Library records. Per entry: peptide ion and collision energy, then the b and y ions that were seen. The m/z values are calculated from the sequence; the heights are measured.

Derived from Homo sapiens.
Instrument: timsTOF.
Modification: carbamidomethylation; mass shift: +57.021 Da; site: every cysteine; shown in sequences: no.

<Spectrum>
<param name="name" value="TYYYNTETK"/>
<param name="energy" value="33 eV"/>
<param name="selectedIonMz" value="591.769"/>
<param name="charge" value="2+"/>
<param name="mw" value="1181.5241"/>
<mass_to_charge>248.160 265.118 377.203 428.182 478.251 591.245 592.294 755.357 918.420 935.378 1081.484</mass_to_charge>
<i>11 11 10 10 16 8 39 58 100 8 8</i>
<ion>"y2" "b2" "y3" "b3" "y4" "b4" "y5" "y6" "y7" "b7" "y8"</ion>
</Spectrum>

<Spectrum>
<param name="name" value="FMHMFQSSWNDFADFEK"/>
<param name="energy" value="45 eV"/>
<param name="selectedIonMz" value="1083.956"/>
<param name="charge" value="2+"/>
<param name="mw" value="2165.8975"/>
<mass_to_charge>416.175 423.224 538.251 547.216 609.288 694.284 756.356 822.343 871.383 909.375 985.426 1258.537 1345.570</mass_to_charge>
<i>63 54 34 35 40 100 56 53 28 30 76 40 26</i>
<ion>"b3" "y3" "y4" "b4" "y5" "b5" "y6" "b6" "y7" "b7" "y8" "y10" "y11"</ion>
</Spectrum>

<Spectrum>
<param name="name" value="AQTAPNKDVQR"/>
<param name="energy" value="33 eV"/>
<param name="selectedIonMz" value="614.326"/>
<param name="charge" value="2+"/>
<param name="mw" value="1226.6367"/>
<mass_to_charge>301.151 402.246 759.411 826.405 856.464 927.501</mass_to_charge>
<i>86 100 39 82 50 50</i>
<ion>"b3" "y3" "y6" "b8" "y7" "y8"</ion>
</Spectrum>

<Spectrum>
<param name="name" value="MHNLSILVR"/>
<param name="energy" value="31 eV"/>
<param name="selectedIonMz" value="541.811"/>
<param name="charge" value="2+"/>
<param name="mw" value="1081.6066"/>
<mass_to_charge>269.107 274.187 383.150 387.271 496.234 500.355 583.266 587.388 696.350 700.472 809.434 814.515 908.502 951.573</mass_to_charge>
<i>28 20 9 11 10 19 28 35 10 52 8 100 4 16</i>
<ion>"b2" "y2" "b3" "y3" "b4" "y4" "b5" "y5" "b6" "y6" "b7" "y7" "b8" "y8"</ion>
</Spectrum>

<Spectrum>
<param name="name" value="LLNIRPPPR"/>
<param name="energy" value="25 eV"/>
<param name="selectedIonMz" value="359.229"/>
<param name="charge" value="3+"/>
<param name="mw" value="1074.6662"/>
<mass_to_charge>272.172 341.218 368.235 369.224 425.256 466.277 481.798</mass_to_charge>
<i>42 29 53 66 82 100 80</i>
<ion>"y2" "b3" "y6(2+)" "y3" "y7(2+)" "y4" "y8(2+)"</ion>
</Spectrum>

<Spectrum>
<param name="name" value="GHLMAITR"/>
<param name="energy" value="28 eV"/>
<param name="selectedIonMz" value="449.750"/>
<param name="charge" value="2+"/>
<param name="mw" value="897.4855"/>
<mass_to_charge>276.167 308.172 389.251 439.212 460.288 510.249 591.328 623.333 704.412</mass_to_charge>
<i>11 28 12 13 11 8 59 8 100</i>
<ion>"y2" "b3" "y3" "b4" "y4" "b5" "y5" "b6" "y6"</ion>
</Spectrum>

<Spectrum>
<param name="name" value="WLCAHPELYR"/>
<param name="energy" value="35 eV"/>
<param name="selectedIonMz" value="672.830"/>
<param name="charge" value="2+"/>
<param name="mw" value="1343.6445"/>
<mass_to_charge>338.182 451.266 460.201 531.238 580.309 668.297 677.362 814.421 885.458 1045.488 1158.572</mass_to_charge>
<i>26 32 61 23 44 53 100 78 60 51 24</i>
<ion>"y2" "y3" "b3" "b4" "y4" "b5" "y5" "y6" "y7" "y8" "y9"</ion>
</Spectrum>

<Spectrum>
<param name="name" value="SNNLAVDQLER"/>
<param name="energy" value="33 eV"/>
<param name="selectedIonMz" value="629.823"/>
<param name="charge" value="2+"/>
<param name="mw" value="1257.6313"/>
<mass_to_charge>202.082 304.162 316.125 429.209 500.246 545.304 599.315 660.331 759.400 830.437 842.400 943.521 1057.564</mass_to_charge>
<i>92 17 66 44 54 38 82 100 77 80 74 30 15</i>
<ion>"b2" "y2" "b3" "b4" "b5" "y4" "b6" "y5" "y6" "y7" "b8" "y8" "y9"</ion>
</Spectrum>

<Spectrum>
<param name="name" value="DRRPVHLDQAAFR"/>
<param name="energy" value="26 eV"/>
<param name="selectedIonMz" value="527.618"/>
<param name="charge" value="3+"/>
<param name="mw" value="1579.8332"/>
<mass_to_charge>381.212 495.267 592.320 703.868 707.347 761.417 820.431</mass_to_charge>
<i>90 88 81 74 61 100 29</i>
<ion>"b6(2+)" "b8(2+)" "y5" "b12(2+)" "y6" "b6" "y7"</ion>
</Spectrum>

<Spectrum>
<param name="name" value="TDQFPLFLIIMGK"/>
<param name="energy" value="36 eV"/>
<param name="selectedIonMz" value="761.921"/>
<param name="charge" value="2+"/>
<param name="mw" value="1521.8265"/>
<mass_to_charge>204.134 217.082 335.175 345.140 448.259 492.209 561.343 589.262 674.427 702.346 821.495 849.414 934.579 962.498 1031.632 1075.582 1178.701 1306.759</mass_to_charge>
<i>25 12 37 100 12 19 18 25 53 13 13 23 18 13 52 16 18 18</i>
<ion>"y2" "b2" "y3" "b3" "y4" "b4" "y5" "b5" "y6" "b6" "y7" "b7" "y8" "b8" "y9" "b9" "y10" "y11"</ion>
</Spectrum>

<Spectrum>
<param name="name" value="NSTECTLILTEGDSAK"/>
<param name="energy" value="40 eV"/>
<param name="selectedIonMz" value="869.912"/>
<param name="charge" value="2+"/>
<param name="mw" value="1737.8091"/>
<mass_to_charge>305.182 420.209 432.173 477.230 592.203 606.273 707.321 806.335 820.405 919.419 933.489 1046.573 1147.620 1307.651 1436.694</mass_to_charge>
<i>47 52 80 36 31 35 100 49 50 42 35 47 26 48 56</i>
<ion>"y3" "y4" "b4" "y5" "b5" "y6" "y7" "b7" "y8" "b8" "y9" "y10" "y11" "y12" "y13"</ion>
</Spectrum>

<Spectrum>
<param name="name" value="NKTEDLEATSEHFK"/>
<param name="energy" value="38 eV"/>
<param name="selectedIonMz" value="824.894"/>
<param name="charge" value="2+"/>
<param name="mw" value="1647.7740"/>
<mass_to_charge>243.145 344.193 431.240 473.235 588.262 647.315 701.346 748.362 819.400 830.389 901.426 948.442 1061.526 1176.553 1305.596 1406.643</mass_to_charge>
<i>66 72 95 72 100 99 44 32 55 82 66 91 33 51 35 78</i>
<ion>"b2" "b3" "y3" "b4" "b5" "y5" "b6" "y6" "y7" "b7" "b8" "y8" "y9" "y10" "y11" "y12"</ion>
</Spectrum>

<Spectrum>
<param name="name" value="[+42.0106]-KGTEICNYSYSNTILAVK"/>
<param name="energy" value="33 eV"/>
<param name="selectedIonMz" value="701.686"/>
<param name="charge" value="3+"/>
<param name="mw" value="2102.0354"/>
<mass_to_charge>329.182 458.225 548.242 571.309 629.838 686.859 766.874 823.416 887.938 893.919 978.972</mass_to_charge>
<i>41 71 34 38 57 55 67 65 100 43 47</i>
<ion>"b3" "b4" "b9(2+)" "b5" "y11(2+)" "y12(2+)" "y13(2+)" "y14(2+)" "y15(2+)" "b15(2+)" "b17(2+)"</ion>
</Spectrum>